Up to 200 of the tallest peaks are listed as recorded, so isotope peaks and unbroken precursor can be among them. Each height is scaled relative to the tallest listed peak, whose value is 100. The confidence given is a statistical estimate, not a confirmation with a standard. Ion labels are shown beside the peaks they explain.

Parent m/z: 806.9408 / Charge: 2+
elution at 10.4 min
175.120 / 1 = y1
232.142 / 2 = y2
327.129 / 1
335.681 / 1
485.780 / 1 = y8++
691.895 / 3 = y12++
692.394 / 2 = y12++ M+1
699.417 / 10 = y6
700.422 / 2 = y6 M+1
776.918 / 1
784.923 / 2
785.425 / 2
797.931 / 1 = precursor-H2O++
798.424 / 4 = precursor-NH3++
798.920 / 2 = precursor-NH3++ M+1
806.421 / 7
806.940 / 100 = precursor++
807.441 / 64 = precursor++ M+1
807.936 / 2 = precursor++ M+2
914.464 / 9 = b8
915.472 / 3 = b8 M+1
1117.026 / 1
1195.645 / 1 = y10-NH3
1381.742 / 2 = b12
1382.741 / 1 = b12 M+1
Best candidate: TEAVIERDPKLEGR (strong, 90%)
Mods: none
Calculated monoisotopic mass: 1611.8580 Da
Mass error: +5.6 ppm
Share of listed intensity explained: 94%
Cleavages seen: 5 of 13
Order not fixed by the main ion series: T1-E2, A3-E6, R7-D8, P9-E12

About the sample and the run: Taxon: Acididesulfobacillus acetoxydans. Sample details: strain: DSM 29876; material: cells; medium: anoxic basal medium with glycerol and yeast extract; time: mid-exponential phase; treatment: nitrate as electron acceptor (20 mM nitrate). The enzyme used for digestion was trypsin. Instrument and fragmentation method: Orbitrap Exploris 480, HCD.